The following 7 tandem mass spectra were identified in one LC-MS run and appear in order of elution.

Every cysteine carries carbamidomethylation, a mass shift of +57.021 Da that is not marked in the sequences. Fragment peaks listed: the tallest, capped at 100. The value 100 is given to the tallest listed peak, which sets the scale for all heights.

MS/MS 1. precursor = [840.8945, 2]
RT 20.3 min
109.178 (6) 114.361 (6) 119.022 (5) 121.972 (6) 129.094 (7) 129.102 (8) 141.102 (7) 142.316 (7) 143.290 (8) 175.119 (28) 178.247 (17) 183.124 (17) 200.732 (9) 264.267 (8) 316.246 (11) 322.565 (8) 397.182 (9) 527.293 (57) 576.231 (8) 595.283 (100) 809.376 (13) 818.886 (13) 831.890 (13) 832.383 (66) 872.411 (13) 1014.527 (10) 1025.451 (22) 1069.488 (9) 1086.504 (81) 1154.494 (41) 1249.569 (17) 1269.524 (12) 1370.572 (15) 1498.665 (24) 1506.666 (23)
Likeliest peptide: [Delta:H(2)C(2)]-RKTDESEVDYQER (90%)
Monoisotopic mass: 1679.7751 Da
Precursor error: -0.4 ppm
Matched intensity: 78%
What each peak is: 595.283 y4, 1086.504 b9, 832.383 precursor-NH3++, 527.293 b4, 1154.494 y9, 175.119 y1, 1498.665 y12, 1506.666 b12, 1025.451 y8, 183.124 b1, 1249.569 b10, 1370.572 y11, 831.890 precursor-H2O++, 872.411 b7, 809.376 y6, 1269.524 y10, 1069.488 b9-NH3

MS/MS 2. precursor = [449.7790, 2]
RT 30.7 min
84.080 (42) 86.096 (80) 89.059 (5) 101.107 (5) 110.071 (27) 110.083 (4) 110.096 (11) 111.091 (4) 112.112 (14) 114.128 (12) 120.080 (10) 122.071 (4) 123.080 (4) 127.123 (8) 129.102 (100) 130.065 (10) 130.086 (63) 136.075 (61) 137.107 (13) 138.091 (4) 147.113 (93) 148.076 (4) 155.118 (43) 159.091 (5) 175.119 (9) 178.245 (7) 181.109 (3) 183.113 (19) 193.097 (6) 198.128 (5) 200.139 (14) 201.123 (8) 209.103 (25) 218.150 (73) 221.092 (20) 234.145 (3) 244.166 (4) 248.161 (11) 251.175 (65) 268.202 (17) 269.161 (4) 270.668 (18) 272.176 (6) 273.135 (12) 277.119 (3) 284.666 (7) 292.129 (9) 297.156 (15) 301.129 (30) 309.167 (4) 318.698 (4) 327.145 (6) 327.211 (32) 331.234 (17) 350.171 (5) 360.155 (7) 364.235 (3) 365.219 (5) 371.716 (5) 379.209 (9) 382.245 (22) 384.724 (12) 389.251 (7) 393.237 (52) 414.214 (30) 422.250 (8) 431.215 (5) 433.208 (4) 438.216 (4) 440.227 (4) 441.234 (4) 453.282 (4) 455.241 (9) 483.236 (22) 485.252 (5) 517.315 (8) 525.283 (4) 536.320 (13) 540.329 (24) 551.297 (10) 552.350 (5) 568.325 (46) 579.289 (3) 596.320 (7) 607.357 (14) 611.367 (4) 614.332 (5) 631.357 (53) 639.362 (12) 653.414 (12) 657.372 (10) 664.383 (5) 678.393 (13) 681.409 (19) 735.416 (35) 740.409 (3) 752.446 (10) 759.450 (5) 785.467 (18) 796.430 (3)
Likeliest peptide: [Delta:H(2)C(2)]-IKNWLAK (90%)
Monoisotopic mass: 897.5436 Da
Precursor error: -0.2 ppm
Matched intensity: 57%
What each peak is: 129.102 y1-H2O, 147.113 y1, 86.096 L/I immonium, 218.150 y2, 251.175 b2-NH3, 130.086 y1-NH3, 631.357 y5, 568.325 b4, 84.080 K-NH3 immonium, 735.416 b6-NH3, 301.129 int(NW), 414.214 int(NWL), 540.329 a4, 382.245 b3, 681.409 b5, 331.234 y3, 268.202 b2, 200.139 y2-H2O, 112.112 a1, 273.135 int(NW-CO), 653.414 a5, 752.446 b6, 551.297 b4-NH3, 517.315 y4, 201.123 y2-NH3, 284.666 b4++, 159.091 W immonium, 664.383 b5-NH3, 371.716 y6-NH3++, 759.450 y6, 485.252 int(NWLA), 101.107 K immonium, 614.332 y5-NH3, 365.219 b3-NH3, 364.235 b3-H2O

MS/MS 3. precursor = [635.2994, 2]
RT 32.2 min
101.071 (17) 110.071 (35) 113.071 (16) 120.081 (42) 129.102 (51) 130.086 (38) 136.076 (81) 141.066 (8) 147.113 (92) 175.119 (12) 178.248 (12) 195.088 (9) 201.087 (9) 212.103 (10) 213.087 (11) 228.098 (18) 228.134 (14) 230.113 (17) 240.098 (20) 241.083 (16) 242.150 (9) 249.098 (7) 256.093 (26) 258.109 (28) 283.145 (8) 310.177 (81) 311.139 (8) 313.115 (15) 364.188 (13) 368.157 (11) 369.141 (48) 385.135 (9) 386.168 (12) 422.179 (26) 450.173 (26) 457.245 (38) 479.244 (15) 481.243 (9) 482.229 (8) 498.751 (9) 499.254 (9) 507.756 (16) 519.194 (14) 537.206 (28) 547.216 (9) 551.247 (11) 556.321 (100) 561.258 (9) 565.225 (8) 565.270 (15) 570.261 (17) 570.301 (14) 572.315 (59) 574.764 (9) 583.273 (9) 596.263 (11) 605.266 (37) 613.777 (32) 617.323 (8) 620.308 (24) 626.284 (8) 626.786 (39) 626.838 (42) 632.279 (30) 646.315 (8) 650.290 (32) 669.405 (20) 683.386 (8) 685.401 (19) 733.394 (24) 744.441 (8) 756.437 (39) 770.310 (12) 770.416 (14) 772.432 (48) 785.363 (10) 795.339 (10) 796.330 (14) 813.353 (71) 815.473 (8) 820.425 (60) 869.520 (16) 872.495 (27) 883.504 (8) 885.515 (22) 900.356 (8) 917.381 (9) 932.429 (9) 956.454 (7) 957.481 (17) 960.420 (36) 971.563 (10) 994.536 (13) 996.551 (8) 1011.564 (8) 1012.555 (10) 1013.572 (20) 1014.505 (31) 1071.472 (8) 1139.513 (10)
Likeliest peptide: [Delta:H(2)C(2)]-NDGHSLYFYK (90%)
Monoisotopic mass: 1268.5826 Da
Precursor error: +1.3 ppm
Matched intensity: 53%
What each peak is: 147.113 y1, 310.177 y2, 136.076 Y immonium, 813.353 b7, 820.425 y6, 129.102 y1-H2O, 120.081 F immonium, 626.786 precursor-NH3++, 457.245 y3, 130.086 y1-NH3, 960.420 b8, 110.071 H immonium, 650.290 b6, 1014.505 y8, 632.279 b6-H2O, 537.206 b5, 422.179 a4, 256.093 b2, 450.173 b4, 733.394 y5, 620.308 y4, 228.098 a2, 957.481 y7, 507.756 y8++, 113.071 a1, 565.270 y9++, 313.115 b3, 479.244 y7++, 519.194 b5-H2O, 796.330 b7-NH3, 364.188 int(SLY), 795.339 b7-H2O, 785.363 a7, 499.254 y8-H2O++ isotope, 195.088 int(GH), 498.751 y8-H2O++, 932.429 a8, 141.066 b1, 283.145 int(YF-CO), 311.139 int(YF)

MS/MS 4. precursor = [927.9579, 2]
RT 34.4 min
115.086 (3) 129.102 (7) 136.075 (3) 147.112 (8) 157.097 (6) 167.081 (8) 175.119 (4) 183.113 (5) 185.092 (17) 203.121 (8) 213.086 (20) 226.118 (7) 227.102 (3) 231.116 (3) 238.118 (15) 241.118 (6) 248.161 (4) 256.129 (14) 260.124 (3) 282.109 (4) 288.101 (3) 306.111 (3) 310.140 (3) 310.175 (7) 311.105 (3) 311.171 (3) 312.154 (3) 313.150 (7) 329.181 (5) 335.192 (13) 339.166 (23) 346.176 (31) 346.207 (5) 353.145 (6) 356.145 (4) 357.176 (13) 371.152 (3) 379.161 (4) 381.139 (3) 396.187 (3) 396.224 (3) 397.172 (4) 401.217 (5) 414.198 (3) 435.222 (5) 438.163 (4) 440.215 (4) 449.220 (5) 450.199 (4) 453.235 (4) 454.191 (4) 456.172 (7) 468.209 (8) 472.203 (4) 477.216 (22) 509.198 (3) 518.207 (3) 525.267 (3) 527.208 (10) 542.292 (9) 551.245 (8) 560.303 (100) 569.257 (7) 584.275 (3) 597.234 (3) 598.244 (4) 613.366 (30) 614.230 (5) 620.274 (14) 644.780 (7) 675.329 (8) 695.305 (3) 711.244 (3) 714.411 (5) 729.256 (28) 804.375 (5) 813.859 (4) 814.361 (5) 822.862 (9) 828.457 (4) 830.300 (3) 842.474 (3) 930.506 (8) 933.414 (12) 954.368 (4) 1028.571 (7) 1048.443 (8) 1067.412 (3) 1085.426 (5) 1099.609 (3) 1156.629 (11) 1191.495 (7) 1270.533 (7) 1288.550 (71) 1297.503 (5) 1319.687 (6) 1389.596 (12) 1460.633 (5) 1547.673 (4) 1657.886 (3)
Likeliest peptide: MVGTM[Oxidation]YGAVTNTPGLGAAK (90%)
Monoisotopic mass: 1853.9016 Da
Precursor error: -0.2 ppm
Matched intensity: 13%
What each peak is: 613.366 y7, 1156.629 y13, 147.112 y1, 203.121 a2, 1028.571 y11, 129.102 y1-H2O, 1319.687 y14, 329.181 y4-NH3, 346.207 y4, 714.411 y8, 828.457 y9, 1099.609 y12, 231.116 b2, 518.207 b5-H2O, 136.075 Y immonium

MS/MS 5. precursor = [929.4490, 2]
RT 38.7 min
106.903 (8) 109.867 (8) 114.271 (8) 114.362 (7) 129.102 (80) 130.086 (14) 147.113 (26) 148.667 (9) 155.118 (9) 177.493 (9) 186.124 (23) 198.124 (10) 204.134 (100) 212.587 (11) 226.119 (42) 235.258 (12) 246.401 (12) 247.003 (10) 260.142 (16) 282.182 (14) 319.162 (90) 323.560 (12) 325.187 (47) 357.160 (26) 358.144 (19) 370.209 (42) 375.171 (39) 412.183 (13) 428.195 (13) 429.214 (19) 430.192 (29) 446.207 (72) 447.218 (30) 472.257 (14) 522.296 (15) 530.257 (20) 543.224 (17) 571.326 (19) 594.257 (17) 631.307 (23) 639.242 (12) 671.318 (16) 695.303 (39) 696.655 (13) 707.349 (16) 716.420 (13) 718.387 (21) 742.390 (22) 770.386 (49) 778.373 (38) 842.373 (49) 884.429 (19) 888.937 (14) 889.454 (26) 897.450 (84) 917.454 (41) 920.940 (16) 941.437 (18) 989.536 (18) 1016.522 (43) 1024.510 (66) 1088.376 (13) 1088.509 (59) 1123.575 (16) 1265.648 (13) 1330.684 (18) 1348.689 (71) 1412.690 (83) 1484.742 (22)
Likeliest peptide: KMDAPQVFVFTM[Oxidation]QN[Deamidated]GK (99%)
Monoisotopic mass: 1856.8801 Da
Precursor error: +1.8 ppm
Matched intensity: 77%
What each peak is: 204.134 y2, 319.162 y3, 897.450 precursor-CH4SO++, 1412.690 y12, 129.102 y1-H2O, 446.207 b4, 1348.689 y12-CH4SO, 1024.510 y9-CH4SO, 1088.509 y9, 770.386 b7, 842.373 y7, 325.187 int(PQV), 1016.522 b9, 226.119 int(PQ), 917.454 b8, 375.171 b3, 695.303 y6, 778.373 y7-CH4SO, 447.218 y4, 430.192 y4-NH3, 147.113 y1, 357.160 b3-H2O, 186.124 y2-H2O, 631.307 y6-CH4SO, 742.390 a7, 530.257 y5-CH4SO, 358.144 b3-NH3, 571.326 int(PQVFV), 941.437 y8, 594.257 y5, 1123.575 y10-CH4SO, 260.142 b2, 671.318 b6, 920.940 precursor-NH3++, 130.086 y1-NH3, 472.257 int(PQVF), 412.183 int(DAPQ), 428.195 b4-H2O, 198.124 int(PQ-CO)

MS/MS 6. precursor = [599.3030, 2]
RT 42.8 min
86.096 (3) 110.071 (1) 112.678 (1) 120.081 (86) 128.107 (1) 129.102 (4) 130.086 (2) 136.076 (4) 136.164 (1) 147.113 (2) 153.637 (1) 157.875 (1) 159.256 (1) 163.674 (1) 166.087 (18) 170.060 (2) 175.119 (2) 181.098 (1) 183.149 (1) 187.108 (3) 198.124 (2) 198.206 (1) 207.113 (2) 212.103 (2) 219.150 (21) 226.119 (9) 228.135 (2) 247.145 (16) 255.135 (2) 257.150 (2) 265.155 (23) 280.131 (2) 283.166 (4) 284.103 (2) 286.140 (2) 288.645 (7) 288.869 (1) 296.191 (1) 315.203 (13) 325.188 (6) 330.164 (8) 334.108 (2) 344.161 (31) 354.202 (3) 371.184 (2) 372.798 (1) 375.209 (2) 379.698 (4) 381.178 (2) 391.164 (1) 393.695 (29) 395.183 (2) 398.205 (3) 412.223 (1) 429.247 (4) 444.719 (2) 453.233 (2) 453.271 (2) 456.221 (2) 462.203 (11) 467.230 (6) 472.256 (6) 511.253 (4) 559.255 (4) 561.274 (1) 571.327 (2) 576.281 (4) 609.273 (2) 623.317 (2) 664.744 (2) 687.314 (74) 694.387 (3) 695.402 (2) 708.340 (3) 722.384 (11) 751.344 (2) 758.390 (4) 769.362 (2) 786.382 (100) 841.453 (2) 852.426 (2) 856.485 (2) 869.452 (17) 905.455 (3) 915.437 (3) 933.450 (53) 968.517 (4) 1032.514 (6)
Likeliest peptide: KM[Oxidation]DAPQVFVF (99%)
Monoisotopic mass: 1196.5900 Da
Precursor error: +1.2 ppm
Matched intensity: 77%
What each peak is: 786.382 b7, 120.081 F immonium, 687.314 b6, 933.450 b8, 344.161 b6++, 393.695 b7++, 265.155 y2, 166.087 y1, 869.452 b8-CH4SO, 247.145 y2-H2O, 462.203 b4, 722.384 b7-CH4SO, 226.119 int(PQ), 467.230 b8++, 325.188 int(PQV), 472.256 int(PQVF), 1032.514 b9, 758.390 a7, 559.255 b5, 968.517 b9-CH4SO, 398.205 b4-CH4SO, 905.455 a8, 915.437 b8-H2O, 334.108 int(M[Oxidation]DA), 571.327 int(PQVFV), 769.362 b7-NH3, 623.317 b6-CH4SO, 228.135 int(QV), 280.131 b5++, 198.124 int(PQ-CO), 391.164 b3, 412.223 y3

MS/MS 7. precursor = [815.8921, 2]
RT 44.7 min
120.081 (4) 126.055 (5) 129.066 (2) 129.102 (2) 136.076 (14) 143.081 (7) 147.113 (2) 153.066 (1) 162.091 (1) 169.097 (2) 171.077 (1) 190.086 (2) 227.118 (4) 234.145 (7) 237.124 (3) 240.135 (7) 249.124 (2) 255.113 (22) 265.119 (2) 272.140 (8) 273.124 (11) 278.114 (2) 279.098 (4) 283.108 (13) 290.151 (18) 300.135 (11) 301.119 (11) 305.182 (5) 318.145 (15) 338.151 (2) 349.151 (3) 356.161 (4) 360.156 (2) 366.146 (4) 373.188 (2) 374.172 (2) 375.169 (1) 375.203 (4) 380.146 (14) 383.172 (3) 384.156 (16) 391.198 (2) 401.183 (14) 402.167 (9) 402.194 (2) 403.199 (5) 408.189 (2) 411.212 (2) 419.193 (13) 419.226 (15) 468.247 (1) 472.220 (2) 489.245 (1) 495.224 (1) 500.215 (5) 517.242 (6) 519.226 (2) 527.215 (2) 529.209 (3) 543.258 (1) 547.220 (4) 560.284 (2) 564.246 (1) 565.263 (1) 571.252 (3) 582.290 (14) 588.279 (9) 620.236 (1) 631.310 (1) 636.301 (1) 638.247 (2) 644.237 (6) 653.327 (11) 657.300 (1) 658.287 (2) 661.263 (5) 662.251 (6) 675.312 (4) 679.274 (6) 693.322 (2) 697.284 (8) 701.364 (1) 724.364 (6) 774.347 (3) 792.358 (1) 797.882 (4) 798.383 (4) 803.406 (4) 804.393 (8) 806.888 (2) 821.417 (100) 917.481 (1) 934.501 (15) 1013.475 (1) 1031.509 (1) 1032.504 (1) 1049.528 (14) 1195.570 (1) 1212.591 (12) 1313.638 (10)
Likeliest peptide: [Acetyl]-QFTYDIPAAYNASK (90%)
Monoisotopic mass: 1629.7675 Da
Precursor error: +1.3 ppm
Matched intensity: 70%
What each peak is: 821.417 y8, 290.151 a2, 419.226 y4, 934.501 y9, 318.145 b2, 582.290 y5, 380.146 int(TYD), 401.183 b3-H2O, 1049.528 y10, 136.076 Y immonium, 419.193 b3, 1212.591 y11, 301.119 b2-NH3, 653.327 y6, 300.135 b2-H2O, 1313.638 y12, 588.279 int(PAAYNA), 402.167 b3-NH3, 804.393 y8-NH3, 697.284 b5, 143.081 a1, 240.135 int(PAA), 234.145 y2, 517.242 int(PAAYN), 679.274 b5-H2O, 724.364 y7, 305.182 y3, 403.199 int(PAAY), 279.098 int(YD), 803.406 y8-H2O, 120.081 F immonium, 349.151 int(AYN), 237.124 int(TY-CO), 391.198 a3, 169.097 int(PA), 527.215 int(FTYD), 411.212 y8++, 249.124 int(FT), 147.113 y1, 265.119 int(TY), 402.194 y4-NH3, 129.102 y1-H2O, 806.888 precursor-H2O++, 278.114 int(YN), 171.077 b1, 792.358 b6-H2O, 564.246 b4-H2O, 1032.504 y10-NH3, 636.301 y6-NH3, 565.263 y5-NH3, 1195.570 y11-NH3, 917.481 y9-NH3, 1031.509 y10-H2O

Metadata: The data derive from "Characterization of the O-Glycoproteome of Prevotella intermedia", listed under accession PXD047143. The biological source of the sample is Prevotella intermedia ATCC 25611 = DSM 20706. Cells lysed and fractionated; SDS-PAGE into 12 gel segments, in-gel trypsin digestion; Dionex UHPLC with Orbitrap Fusion Lumos, FAIMS, HCD/CID/ETD/EThcD. Experimental condition: strain: ATCC 25611. The protein sample was treated with trypsin for digestion. These spectra were measured on Orbitrap Fusion Lumos.